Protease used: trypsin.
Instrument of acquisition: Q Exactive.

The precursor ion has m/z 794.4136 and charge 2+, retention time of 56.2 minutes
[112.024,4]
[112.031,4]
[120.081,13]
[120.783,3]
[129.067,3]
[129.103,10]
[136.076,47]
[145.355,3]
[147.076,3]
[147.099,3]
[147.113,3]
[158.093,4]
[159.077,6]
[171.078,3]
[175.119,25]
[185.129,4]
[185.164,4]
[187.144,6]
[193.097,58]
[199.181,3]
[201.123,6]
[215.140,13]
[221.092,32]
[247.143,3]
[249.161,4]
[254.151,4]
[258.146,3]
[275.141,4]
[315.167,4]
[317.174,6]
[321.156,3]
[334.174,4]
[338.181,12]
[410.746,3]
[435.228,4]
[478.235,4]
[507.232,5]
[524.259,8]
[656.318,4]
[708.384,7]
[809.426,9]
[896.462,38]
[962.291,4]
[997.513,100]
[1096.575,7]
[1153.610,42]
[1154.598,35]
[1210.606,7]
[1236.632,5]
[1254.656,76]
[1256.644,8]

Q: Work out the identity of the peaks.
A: y1 = 175.119, y2 = 338.181, y3 = 524.259, y5 = 708.384, y6 = 809.426, y7 = 896.462, y8 = 997.513, y9 = 1096.575, y10 = 1153.610, y11 = 1254.656, b2 = 221.092, b3 = 334.174, b4 = 435.228, y1-17 = 158.093, y2-17 = 321.156, y3-17 = 507.232, y11-18 = 1236.632, a2 = 193.097, int. TG = 159.077, int. AL = 185.129, int. IT-28 = 187.144, int. VT = 201.123, int. IT = 215.140, int. TGV = 258.146, immonium Y = 136.076

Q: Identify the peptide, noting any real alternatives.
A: GYITGVTSTALWYR (99%)

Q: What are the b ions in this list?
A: b2, b3 and b4.

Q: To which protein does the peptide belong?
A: Phosphoribosylaminoimidazole-succinocarboxamide synthase (purC, S6A952, Treponema pedis), residues 107 to 120.

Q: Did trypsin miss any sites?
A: No site was missed.

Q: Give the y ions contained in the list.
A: y1, y2, y3, y5, y6, y7, y8, y9, y10 and y11.